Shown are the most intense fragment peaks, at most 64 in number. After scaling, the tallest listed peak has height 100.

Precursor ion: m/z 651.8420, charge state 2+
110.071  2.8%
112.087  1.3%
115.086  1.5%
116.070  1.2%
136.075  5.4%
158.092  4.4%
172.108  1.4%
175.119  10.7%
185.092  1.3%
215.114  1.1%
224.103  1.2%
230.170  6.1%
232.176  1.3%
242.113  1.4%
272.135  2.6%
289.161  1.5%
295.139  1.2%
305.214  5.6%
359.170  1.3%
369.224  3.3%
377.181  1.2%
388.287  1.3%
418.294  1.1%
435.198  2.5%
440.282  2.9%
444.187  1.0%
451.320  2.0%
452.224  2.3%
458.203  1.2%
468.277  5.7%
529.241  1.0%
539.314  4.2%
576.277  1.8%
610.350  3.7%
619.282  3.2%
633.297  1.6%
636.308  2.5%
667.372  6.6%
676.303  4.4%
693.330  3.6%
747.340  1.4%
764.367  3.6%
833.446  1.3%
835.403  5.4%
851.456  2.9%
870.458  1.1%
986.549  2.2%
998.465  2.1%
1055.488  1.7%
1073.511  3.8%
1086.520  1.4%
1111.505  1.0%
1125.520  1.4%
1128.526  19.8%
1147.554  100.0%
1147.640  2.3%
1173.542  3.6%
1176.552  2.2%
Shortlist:
1. (tmtpro)-YAAGPSYGGR (prob. 99%)
Mods: a TMTpro tag on the N-terminus | Precursor error: +0.4 ppm | Share of listed intensity explained: 34% | Bond coverage: 7 of 9 | Protein match: Lipoma-preferred partner homolog (Lpp, Q8BFW7) | Location: 302-311 | Species: Mus musculus | Termini: one end was not made by the enzyme | Residues the ladder does not order: P5-S6
Peaks accounted for:
110.071  2.8% = ?
112.087  1.3% = imm R-NH3
115.086  1.5% = ?
116.070  1.2% = ?
136.075  5.4% = imm Y
158.092  4.4% = y1-NH3
172.108  1.4% = ?
175.119  10.7% = y1
185.092  1.3% = ?
215.114  1.1% = y2-NH3
224.103  1.2% = GPS-H2O internal
230.170  6.1% = ?
232.176  1.3% = ?
242.113  1.4% = GPS internal
272.135  2.6% = y3-NH3
289.161  1.5% = y3
295.139  1.2% = ?
305.214  5.6% = cleaved tag
359.170  1.3% = ?
369.224  3.3% = ?
377.181  1.2% = ?
388.287  1.3% = ?
418.294  1.1% = ?
435.198  2.5% = y4-NH3
440.282  2.9% = a1
444.187  1.0% = ?
451.320  2.0% = ?
452.224  2.3% = y4
458.203  1.2% = ?
468.277  5.7% = b1
529.241  1.0% = ?
539.314  4.2% = b2
576.277  1.8% = ?
610.350  3.7% = b3
619.282  3.2% = y6-NH3
633.297  1.6% = ?
636.308  2.5% = y6
667.372  6.6% = b4
676.303  4.4% = y7-NH3
693.330  3.6% = y7
747.340  1.4% = y8-NH3
764.367  3.6% = y8
833.446  1.3% = b6-H2O
835.403  5.4% = y9
851.456  2.9% = b6
870.458  1.1% = ?
986.549  2.2% = ?
998.465  2.1% = ?
1055.488  1.7% = ?
1073.511  3.8% = ?
1086.520  1.4% = ?
1111.505  1.0% = ?
1125.520  1.4% = ?
1128.526  19.8% = ?
1147.554  100.0% = ?
1147.640  2.3% = ?
1173.542  3.6% = ?
1176.552  2.2% = ?

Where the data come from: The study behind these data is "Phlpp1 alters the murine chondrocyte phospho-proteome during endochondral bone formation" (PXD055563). The material is from Mus musculus. Conditions of this sample: material: chondrocytes; extract: total protein (unenriched); fraction: 02. The sample was digested using trypsin. Mass spectrometer: Orbitrap Fusion Lumos.